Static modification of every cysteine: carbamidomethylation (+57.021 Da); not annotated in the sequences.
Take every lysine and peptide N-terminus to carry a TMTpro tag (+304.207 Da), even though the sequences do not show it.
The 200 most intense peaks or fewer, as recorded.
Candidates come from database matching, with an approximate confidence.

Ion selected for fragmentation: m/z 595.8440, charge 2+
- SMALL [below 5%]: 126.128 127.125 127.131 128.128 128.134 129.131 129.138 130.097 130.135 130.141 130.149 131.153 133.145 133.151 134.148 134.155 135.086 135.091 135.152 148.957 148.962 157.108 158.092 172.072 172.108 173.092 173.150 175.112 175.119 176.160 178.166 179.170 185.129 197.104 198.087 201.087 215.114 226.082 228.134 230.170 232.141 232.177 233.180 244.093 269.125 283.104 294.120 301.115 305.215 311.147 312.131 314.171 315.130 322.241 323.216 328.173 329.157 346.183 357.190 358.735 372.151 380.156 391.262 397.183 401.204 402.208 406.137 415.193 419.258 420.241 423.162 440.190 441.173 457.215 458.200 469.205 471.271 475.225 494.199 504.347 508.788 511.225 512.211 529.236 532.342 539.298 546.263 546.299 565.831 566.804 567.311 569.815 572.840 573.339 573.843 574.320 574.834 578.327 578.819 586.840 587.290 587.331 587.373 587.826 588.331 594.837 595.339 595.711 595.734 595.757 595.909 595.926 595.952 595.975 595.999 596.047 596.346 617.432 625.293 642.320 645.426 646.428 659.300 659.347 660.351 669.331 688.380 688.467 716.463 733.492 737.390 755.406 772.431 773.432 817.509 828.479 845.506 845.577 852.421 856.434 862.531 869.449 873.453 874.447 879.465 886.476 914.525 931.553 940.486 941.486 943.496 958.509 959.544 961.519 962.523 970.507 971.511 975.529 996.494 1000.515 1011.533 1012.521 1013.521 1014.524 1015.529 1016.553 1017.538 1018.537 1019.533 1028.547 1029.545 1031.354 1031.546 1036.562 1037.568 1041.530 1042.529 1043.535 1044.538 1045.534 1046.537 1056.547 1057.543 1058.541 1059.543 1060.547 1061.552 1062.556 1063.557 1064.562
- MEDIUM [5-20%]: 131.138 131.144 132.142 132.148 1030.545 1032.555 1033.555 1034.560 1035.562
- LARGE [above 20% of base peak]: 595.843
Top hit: NLLAENGR
Probability correct: 99%
Cleavages seen: 7 of 7
Protein: ATP synthase peripheral stalk subunit OSCP, mitochondrial (Atp5po, Q9DB20)
Protein's organism: Mus musculus
Measured neutral mass: 1189.673 Da
Peptide ends: one end was not made by the enzyme
Order taken from the database: none
Fragment assignments: 175.119: y1; 232.141: y2; 346.183: y3; 475.225: y4; 546.263: y5; 659.347: y6; 772.431: y7; 419.258: b1; 532.342: b2; 645.426: b3; 716.463: b4; 845.506: b5; 959.544: b6; 157.108: y1-18; 158.092: y1-17; 215.114: y2-17; 328.173: y3-18; 329.157: y3-17; 457.215: y4-18; 458.200: y4-17; 529.236: y5-17; 642.320: y6-17; 755.406: y7-17; 828.479: b5-17; 391.262: a1; 504.347: a2; 617.432: a3; 688.467: a4; 817.509: a5; 931.553: a6; 586.840: parent-18^2; 587.331: parent-17^2; 595.843: parent^2; 283.104: internal ENG-18; 301.115: internal ENG; 314.171: internal LAE; 315.130: internal AEN; 372.151: internal AENG; 305.215: whole tag; 126.128: reporter; 127.125: reporter; 127.131: reporter; 128.128: reporter; 128.134: reporter; 129.131: reporter; 129.138: reporter; 130.135: reporter; 130.141: reporter; 131.138: reporter; 131.144: reporter; 132.142: reporter; 132.148: reporter; 133.145: reporter; 133.151: reporter; 134.148: reporter; 134.155: reporter; 135.152: reporter; 646.428: b3+i; 660.351: y6+i; 773.432: y7+i

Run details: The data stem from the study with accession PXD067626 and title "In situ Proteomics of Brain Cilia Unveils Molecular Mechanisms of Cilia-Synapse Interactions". The biological material was derived from Mus musculus. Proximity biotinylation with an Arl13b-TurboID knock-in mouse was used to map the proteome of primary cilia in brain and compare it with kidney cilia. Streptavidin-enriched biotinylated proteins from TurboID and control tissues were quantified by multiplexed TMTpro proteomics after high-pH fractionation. Conditions of this sample: extract: streptavidin-enriched biotinylated proteins; fraction: fraction 11. The protease used was trypsin. MS2 fragmentation method: HCD.